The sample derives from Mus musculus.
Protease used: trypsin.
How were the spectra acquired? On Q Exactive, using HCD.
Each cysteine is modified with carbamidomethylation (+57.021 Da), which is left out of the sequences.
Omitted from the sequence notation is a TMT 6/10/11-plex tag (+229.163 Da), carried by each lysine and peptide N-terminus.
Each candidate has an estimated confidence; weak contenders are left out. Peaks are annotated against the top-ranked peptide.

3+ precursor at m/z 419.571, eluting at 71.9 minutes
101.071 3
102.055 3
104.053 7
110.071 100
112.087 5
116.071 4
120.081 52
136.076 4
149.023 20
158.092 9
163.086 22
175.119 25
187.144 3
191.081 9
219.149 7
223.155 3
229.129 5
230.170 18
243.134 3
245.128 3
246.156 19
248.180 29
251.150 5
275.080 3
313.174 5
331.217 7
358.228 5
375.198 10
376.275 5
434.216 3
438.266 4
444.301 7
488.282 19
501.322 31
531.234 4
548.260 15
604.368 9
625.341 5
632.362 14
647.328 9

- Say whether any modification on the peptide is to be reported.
  None to report.

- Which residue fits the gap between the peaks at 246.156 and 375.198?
  Observed difference: 129.042. Matching residue: glutamate (E). Residue mass: 129.043.

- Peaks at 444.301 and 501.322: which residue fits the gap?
  That is a gap of 57.021, so it matches glycine (G) (residue mass 57.021).

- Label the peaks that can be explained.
  immonium E at 102.055, immonium M at 104.053, immonium H at 110.071, immonium R-17 at 112.087, y1-17 at 158.092, y1 at 175.119, internal HL-28 at 223.155, y2-17 at 229.129, whole tag at 230.170, internal LE at 243.134, y2 at 246.156, internal HL at 251.150, y5^2 at 313.174, b1 at 331.217, y3 at 375.198, b2 at 444.301, y4 at 488.282, b3 at 501.322, a4 at 604.368, y5 at 625.341, b4 at 632.362

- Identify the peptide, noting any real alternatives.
  TLGMHLEAR
Chance of being right: 0.99

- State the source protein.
  Gamma-taxilin (Txlng, Q8BHN1), residues 489 to 497.

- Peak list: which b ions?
  b1, b2, b3 and b4.